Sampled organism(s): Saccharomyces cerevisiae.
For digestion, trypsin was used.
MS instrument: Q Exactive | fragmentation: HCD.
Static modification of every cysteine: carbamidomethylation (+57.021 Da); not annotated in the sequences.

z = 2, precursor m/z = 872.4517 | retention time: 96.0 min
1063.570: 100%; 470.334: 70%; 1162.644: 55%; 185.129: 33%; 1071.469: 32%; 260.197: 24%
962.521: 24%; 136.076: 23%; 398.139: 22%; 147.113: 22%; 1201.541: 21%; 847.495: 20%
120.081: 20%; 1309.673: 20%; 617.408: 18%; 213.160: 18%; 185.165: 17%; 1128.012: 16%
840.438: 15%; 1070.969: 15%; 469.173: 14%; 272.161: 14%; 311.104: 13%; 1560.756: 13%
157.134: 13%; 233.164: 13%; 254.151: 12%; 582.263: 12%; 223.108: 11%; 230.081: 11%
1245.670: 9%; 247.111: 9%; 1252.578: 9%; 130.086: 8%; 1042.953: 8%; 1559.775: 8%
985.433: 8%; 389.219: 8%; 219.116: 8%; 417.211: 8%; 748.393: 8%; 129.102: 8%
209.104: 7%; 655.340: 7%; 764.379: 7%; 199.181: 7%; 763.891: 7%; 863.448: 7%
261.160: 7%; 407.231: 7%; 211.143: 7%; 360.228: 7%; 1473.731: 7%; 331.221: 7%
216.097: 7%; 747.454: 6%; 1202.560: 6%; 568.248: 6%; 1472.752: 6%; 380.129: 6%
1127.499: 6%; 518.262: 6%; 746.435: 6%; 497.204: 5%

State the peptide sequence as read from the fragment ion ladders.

The precursor at m/z 872.4517, charge 2+, has a neutral mass of 1742.889 Da.

Series: y; read from: C-terminus; start: water plus a proton (19.018):
y1 147.113: +128.095 = K
y2 260.197: +113.084 = L/I
y4 470.334: +210.137 = a gap, perhaps L/I + P
y5 617.408: +147.074 = F
y7 847.495: +230.087 = a gap, perhaps E + T
y8 962.521: +115.026 = D
y9 1063.570: +101.049 = T
y10 1162.644: +99.074 = V
y11 1309.673: +147.029 = M(+15.99)
y12 1472.752: +163.079 = Y
y13 1559.775: +87.023 = S
Going from the last y ion to the whole peptide (MH+): 184.12 = a gap, perhaps A + L/I

The b ions, taken from the N-terminus, build up from a proton (1.007):
b2 185.129: +184.122 = a gap, perhaps A + L/I
b3 272.161: +87.032 = S
b5 582.263: +310.102 = a gap, perhaps M(+15.99) + Y
b(n) 1127.499: +545.236 = unidentified residues

Partial sequence: (184.122 Da)SYM(+15.99)VTD(230.087 Da)F(210.137 Da)LK. Mass does not tell L from I, so L stands for either.

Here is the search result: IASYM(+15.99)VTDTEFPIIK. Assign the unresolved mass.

184.122 Da is IA, whose residues add up to 184.121.
230.087 Da is TE, whose residues add up to 230.090.
210.137 Da is PI, whose residues add up to 210.137.
Whole peptide: calculated 1742.880 Da, measured 1742.889.

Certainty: 99%
Explained peaks: 147.113 y1 +K | 260.197 y2 +I | 470.334 y4 +PI | 617.408 y5 +F | 847.495 y7 +TE | 962.521 y8 +D | 1063.570 y9 +T | 1162.644 y10 +V | 1309.673 y11 +M(+15.99) | 655.340 y11²⁺ | 1472.752 y12 +Y | 1559.775 y13 +S | 185.129 b2 +IA | 272.161 b3 +S | 582.263 b5 +YM(+15.99) | 1127.499 b10 | 129.102 y1-H2O | 130.086 y1-NH3 | 1245.670 y11-CH4SO | 254.151 b3-H2O | 417.211 b4-H2O | 518.262 b5-CH4SO | 157.134 a2 | 863.448 precursor-H2O²⁺ | 211.143 int(PI) | 219.116 int(M(+15.99)V-CO) | 247.111 int(M(+15.99)V) | 380.129 int(SYM(+15.99)-H2O) | 398.139 int(SYM(+15.99)) | 469.173 int(ASYM(+15.99)) | 497.204 int(SYM(+15.99)V) | 120.081 immonium F | 136.076 immonium Y